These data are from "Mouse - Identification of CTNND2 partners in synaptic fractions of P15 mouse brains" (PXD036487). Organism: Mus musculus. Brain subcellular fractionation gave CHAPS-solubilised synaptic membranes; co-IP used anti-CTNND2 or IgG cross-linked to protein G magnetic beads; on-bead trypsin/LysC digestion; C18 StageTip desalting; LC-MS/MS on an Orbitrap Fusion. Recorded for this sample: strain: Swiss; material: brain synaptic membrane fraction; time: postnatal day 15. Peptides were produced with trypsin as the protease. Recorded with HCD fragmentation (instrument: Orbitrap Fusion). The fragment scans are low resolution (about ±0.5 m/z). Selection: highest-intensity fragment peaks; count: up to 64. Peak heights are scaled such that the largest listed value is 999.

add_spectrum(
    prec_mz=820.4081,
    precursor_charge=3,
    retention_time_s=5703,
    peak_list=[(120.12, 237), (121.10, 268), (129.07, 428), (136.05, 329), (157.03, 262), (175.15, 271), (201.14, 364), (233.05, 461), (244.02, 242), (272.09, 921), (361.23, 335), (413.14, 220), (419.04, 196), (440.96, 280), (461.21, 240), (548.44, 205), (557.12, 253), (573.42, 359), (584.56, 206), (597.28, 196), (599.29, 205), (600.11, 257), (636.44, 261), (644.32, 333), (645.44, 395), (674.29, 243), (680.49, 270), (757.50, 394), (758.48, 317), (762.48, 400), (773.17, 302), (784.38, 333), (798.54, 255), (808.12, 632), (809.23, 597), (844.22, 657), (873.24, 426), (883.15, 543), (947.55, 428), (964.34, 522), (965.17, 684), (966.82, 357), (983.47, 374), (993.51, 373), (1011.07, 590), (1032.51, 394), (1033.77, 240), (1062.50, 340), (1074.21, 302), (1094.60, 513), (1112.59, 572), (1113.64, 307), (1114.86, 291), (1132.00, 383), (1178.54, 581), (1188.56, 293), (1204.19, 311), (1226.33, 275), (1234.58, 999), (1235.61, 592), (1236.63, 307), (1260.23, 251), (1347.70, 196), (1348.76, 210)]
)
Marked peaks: 175.15 (y1), 361.23 (y2), 573.42 (y4), 644.32 (y5), 757.50 (y6), 947.55 (y8), 1062.50 (y9), 1234.58 (y11), 1347.70 (y12), 674.29 (y12(2+)), 844.22 (y15(2+)), 244.02 (b4(2+)), 272.09 (b5(2+)), 983.47 (b9), 1112.59 (b10), 557.12 (b10(2+)), 157.03 (y1-H2O), 1113.64 (b10 isotope), 1235.61 (y11 isotope)
Top candidate: LEDKGETPLELGDDCSLALVWR
Estimated confidence: firm, 99%
Other candidates: none close
Modifications: none
Chemical formula: C107H171N27O37S
Calculated monoisotopic mass: 2458.2050 Da
Share of listed intensity explained: 34%
Bonds covered: 13 of 21
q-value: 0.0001
Species: Mus musculus
Stretches of unproven order: L1-K4, E6-T7, P8-L9, G12-D13, C15-S16, L19-V20